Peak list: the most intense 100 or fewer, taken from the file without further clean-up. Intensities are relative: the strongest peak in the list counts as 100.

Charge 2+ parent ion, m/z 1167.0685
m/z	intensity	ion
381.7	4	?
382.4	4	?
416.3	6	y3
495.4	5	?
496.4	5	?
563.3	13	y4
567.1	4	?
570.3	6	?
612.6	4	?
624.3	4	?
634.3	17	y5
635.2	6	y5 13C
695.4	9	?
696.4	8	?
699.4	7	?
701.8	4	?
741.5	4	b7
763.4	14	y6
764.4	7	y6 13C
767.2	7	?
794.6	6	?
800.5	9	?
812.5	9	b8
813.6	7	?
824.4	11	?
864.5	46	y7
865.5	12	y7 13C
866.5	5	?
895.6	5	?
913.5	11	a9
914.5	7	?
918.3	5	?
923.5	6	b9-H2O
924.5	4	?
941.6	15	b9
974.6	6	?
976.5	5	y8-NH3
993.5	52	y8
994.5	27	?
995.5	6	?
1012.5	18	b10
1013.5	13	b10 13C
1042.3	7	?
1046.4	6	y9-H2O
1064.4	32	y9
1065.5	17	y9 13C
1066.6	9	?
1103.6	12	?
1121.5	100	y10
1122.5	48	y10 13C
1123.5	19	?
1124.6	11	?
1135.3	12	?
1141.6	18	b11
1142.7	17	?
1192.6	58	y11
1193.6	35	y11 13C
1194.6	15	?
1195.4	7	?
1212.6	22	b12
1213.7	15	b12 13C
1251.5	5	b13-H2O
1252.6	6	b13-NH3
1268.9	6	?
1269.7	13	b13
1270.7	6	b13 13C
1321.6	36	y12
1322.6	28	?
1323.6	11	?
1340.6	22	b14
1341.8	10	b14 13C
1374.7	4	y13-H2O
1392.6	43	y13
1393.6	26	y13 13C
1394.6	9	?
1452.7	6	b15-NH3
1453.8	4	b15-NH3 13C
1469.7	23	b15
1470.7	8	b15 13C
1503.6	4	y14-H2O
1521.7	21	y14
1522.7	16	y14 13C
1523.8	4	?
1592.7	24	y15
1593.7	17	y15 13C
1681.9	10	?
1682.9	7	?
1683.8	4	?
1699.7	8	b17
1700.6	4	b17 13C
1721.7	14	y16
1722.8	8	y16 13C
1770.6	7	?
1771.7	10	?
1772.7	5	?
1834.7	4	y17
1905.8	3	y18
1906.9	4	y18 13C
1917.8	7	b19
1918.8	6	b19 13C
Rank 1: VSLQALEAEAEAGAETEAM[Oxidation]LQR [very strong]
Chemical formula: C96H161N27O38S
Share of listed intensity explained: 72%
Source protein: NHS-like protein 3 (NHSL3, Q9P206)
Location: 214-235
Organism: Homo sapiens
Observed mass: 2332.122 Da
Order not fixed by the main ion series: V1-Q4, L20-R22

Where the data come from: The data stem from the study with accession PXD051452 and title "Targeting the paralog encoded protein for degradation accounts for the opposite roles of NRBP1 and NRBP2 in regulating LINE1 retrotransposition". The biological material was derived from Homo sapiens. Sample details: strain: MCF-7; material: cells; extract: immunoprecipitate, in-gel trypsin digest. Proteolysis was carried out with trypsin. Low-resolution MS/MS; allow 0.5 m/z on fragment masses.